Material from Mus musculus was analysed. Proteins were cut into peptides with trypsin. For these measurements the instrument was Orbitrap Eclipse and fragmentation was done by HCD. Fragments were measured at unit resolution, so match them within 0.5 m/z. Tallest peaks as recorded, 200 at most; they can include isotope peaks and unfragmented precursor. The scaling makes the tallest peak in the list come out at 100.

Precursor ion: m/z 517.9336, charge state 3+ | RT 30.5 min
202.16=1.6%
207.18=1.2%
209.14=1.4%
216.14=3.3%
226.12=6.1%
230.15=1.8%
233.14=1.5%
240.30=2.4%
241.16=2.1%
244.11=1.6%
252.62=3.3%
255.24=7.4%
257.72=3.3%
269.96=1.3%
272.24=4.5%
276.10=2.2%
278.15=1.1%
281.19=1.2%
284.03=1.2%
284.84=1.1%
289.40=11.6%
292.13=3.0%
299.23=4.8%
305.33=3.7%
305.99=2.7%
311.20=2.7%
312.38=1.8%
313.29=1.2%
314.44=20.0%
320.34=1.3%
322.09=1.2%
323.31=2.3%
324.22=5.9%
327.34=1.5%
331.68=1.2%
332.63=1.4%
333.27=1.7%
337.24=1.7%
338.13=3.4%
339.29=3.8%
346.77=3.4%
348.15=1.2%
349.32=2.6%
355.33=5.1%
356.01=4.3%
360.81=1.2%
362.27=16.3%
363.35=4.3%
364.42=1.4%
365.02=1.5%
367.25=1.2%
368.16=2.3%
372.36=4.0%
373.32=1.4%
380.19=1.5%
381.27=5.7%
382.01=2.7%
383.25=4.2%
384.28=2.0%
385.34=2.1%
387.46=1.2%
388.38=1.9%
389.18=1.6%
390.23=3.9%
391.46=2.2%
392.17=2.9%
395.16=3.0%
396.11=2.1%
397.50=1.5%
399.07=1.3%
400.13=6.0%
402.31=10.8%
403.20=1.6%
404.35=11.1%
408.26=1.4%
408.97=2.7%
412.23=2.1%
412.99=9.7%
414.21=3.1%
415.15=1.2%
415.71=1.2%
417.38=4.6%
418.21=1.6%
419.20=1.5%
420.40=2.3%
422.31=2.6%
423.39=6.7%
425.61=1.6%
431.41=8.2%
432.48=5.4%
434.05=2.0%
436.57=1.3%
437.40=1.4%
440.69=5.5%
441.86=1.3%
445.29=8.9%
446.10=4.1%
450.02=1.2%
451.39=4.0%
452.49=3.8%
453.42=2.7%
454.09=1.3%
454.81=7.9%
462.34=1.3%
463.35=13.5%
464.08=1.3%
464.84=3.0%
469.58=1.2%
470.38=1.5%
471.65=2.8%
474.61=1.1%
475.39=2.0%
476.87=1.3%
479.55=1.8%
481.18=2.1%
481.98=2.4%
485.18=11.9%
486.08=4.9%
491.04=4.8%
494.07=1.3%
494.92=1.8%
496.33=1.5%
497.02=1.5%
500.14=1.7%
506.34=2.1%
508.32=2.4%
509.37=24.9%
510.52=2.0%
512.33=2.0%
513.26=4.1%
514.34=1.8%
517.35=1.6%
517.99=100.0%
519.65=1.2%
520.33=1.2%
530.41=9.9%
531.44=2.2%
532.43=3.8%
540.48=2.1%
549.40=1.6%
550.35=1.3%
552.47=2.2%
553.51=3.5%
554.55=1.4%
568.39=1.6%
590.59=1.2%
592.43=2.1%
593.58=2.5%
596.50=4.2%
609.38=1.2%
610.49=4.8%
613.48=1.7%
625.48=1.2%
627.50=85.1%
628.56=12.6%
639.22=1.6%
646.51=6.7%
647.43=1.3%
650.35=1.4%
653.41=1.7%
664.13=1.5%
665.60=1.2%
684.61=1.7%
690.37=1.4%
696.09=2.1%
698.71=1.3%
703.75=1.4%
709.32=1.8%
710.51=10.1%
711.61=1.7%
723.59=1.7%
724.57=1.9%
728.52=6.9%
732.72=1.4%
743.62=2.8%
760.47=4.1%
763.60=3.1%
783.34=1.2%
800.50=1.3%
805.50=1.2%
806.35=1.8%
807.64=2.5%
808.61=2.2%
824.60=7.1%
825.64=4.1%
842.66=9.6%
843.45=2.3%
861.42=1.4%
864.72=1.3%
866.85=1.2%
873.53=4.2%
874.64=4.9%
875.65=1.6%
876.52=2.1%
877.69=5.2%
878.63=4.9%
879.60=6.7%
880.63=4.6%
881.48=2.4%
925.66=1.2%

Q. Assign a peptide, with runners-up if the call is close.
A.
1. [TMTpro]-GM[Oxidation]SNNTPQLNR (0.99)

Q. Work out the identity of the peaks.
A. 289.40: y2 | 402.31: y3 | 530.41: y4 | 627.50: y5 | 314.44: y5++ | 728.52: y6 | 842.66: y7 | 362.27: b1 | 509.37: b2 | 255.24: b2++ | 710.51: b4 | 463.35: b6++ | 412.99: b5++ or y7-H2O++ | 363.35: b1 13C | 403.20: y3 13C | 510.52: b2 13C | 531.44: y4 13C | 628.56: y5 13C | 711.61: b4 13C

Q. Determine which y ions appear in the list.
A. y2, y3, y4, y5, y6 and y7.

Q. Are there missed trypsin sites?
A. None present.

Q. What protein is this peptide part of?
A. CCR4-NOT transcription complex subunit 2 (Cnot2, Q8C5L3), residues 88 to 98.